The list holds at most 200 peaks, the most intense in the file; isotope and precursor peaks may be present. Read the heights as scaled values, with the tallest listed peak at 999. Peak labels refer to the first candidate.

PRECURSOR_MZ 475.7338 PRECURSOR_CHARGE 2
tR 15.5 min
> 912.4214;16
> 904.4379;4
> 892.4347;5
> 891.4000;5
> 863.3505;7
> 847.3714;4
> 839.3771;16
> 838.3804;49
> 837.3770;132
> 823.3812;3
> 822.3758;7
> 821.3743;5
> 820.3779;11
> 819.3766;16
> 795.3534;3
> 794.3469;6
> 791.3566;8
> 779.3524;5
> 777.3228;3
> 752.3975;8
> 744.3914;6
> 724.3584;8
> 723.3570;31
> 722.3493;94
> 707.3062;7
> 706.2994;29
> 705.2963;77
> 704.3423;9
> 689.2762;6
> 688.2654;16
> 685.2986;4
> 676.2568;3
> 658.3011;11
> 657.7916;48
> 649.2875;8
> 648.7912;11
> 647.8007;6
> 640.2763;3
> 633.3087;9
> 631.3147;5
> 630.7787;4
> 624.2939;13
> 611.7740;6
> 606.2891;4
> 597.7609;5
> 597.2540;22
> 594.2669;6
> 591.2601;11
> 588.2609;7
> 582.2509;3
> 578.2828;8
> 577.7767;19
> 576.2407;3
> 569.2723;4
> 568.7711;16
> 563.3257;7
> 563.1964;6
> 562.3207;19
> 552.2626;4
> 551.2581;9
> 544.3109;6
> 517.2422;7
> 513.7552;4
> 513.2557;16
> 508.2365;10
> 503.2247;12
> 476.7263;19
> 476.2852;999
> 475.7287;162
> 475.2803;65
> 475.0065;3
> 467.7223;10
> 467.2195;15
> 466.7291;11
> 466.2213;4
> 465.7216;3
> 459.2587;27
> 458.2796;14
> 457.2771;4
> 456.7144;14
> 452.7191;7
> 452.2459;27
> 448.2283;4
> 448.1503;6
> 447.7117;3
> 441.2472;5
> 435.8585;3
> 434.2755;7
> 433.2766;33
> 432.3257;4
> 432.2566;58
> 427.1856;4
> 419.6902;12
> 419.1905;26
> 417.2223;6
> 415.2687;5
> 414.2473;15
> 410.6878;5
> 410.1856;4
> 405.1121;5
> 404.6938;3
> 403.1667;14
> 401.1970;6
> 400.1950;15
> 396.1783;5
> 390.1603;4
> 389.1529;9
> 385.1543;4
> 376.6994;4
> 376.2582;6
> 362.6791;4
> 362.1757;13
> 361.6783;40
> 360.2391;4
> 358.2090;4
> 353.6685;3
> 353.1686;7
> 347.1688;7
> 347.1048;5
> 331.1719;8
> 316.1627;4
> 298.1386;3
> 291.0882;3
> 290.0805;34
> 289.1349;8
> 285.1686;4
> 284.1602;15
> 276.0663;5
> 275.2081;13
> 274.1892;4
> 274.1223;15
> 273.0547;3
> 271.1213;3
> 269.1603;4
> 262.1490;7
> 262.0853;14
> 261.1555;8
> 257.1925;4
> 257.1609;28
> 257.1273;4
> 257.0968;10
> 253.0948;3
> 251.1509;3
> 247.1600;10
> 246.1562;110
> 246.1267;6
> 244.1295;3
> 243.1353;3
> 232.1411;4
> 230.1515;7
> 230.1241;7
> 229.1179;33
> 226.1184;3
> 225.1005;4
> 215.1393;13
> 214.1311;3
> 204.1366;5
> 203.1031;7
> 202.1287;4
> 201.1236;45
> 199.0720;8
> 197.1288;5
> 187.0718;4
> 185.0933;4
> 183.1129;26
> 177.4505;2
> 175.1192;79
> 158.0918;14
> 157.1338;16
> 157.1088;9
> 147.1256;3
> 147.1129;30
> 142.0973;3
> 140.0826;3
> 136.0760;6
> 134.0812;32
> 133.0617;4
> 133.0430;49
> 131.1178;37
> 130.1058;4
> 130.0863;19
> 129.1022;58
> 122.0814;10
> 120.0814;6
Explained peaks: y1-H2O at 129.1022 | y1-NH3 at 130.0863 | y1-H2O isotope at 130.1058 | imm C(cam) at 133.0430 | y1 at 147.1129 | a2 at 201.1236 | a2 isotope at 202.1287 | b2 at 229.1179 | b2 isotope at 230.1241 | y2 at 275.2081 | C[+57.0215]EG internal at 347.1048 | y6-NH3^2 at 353.1686 | y6-NH3^2 isotope at 353.6685 | y6^2 at 361.6783 | y3 at 376.2582 | b3 at 389.1529 | b3 isotope at 390.1603 | y7-H2O^2 at 410.1856 | y4-H2O at 415.2687 | y7^2 at 419.1905 | y7^2 isotope at 419.6902 | y4 at 433.2766 | C[+57.0215]EGT internal at 448.1503 | prec-H2O^2 at 466.7291 | prec-NH3^2 at 467.2195 | prec-NH3^2 isotope at 467.7223 | y5-H2O at 544.3109 | y5 at 562.3207 | y5 isotope at 563.3257 | b6 at 676.2568 | y6-H2O at 704.3423 | y6 at 722.3493 | y6 isotope at 723.3570 | y6 2nd isotope at 724.3584 | y7 at 837.3770 | y7 isotope at 838.3804 | y7 2nd isotope at 839.3771
Candidate peptides: {"LDC[+57.0215]EGTKK": "high, 99%"}
Formula: C38H67N11O15S; Calculated monoisotopic mass: 949.4539 Da; Bonds covered: 7 of 7; Protein match: Prothrombin (f2, A0A8C4GZG9); Protein's organism: Dicentrarchus labrax; Peptide ends: one end was not made by the enzyme; Order not fixed by the main ion series: none

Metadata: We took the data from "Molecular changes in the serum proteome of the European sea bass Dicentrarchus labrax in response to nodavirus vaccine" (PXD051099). Sample origin: Dicentrarchus labrax. The study characterises the serum proteome of European sea bass by shotgun proteomics and compares serum from fish vaccinated against red-spotted grouper nervous necrosis nodavirus (RGNNV) with serum from unvaccinated fish. Sample details: material: blood serum. Cleaved with trypsin. Instrument for these spectra: Orbitrap Exploris 480.